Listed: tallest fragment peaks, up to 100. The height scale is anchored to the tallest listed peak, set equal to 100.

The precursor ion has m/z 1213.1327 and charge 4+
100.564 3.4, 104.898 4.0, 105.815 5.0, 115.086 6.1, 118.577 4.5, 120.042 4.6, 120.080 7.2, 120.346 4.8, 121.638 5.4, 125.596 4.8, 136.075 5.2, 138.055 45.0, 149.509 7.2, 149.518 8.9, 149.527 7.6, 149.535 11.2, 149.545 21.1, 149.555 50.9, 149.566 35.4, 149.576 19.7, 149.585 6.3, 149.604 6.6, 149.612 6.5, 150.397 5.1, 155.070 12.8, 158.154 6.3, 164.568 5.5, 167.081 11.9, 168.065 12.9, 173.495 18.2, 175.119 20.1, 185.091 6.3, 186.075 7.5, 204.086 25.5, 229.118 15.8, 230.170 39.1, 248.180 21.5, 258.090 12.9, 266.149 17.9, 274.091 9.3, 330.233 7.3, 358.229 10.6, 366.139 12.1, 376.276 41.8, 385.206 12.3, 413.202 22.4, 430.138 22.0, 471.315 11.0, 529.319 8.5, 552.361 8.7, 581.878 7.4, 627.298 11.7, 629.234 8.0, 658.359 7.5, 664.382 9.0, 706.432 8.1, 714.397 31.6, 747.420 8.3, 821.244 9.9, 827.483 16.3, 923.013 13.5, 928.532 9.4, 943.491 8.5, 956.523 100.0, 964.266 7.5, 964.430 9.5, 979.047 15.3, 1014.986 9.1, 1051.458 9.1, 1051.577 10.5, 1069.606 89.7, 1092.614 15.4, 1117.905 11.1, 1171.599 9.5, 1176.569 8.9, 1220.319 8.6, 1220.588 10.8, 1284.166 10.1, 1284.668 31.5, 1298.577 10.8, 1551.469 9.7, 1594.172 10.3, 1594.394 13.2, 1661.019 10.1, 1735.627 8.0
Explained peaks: 376.276 (y_1) | 552.361 (y_5 2+) | 979.047 (y_12 2+) | 1092.614 (y_15 2+) | 358.229 (b_1) | 471.315 (b_2) | 714.397 (b_4) | 827.483 (b_5) | 956.523 (b_6) | 1069.606 (b_7) | 747.420 (y_8-NH3 2+) | 330.233 (a_1) | 928.532 (a_6) | 413.202 (PSVE internal) | 430.138 (DPC(cam)G internal) | 627.298 (PSVEVD internal) | 629.234 (PC(cam)GDAQ internal) | 136.075 (immonium Y) | 230.170 (intact tag)
Candidates:
  (tmt)-QIQDLEIPSVEVDPC(cam)GDAQAAAEGAVLGLYEYDELK(tmt)QK(tmt) 0.90
Modified residues: a TMT 6/10/11-plex tag on the N-terminus, carbamidomethylation on C15, a TMT 6/10/11-plex tag on K36 and a TMT 6/10/11-plex tag on K38; Theoretical neutral mass: 4848.4988 Da; Error: +0.6 ppm; Order not fixed by the main ion series: Q3-D4, P8-E23, G24-V26, L27-D33, E34-Q37

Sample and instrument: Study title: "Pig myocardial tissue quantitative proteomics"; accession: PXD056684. The biological source of the sample is Sus scrofa domesticus. Sample conditions: strain: Large White; material: myocardial tissue. The proteins underwent trypsin digestion. The peptide ions were fragmented by HCD; the mass spectrometer was Orbitrap Fusion.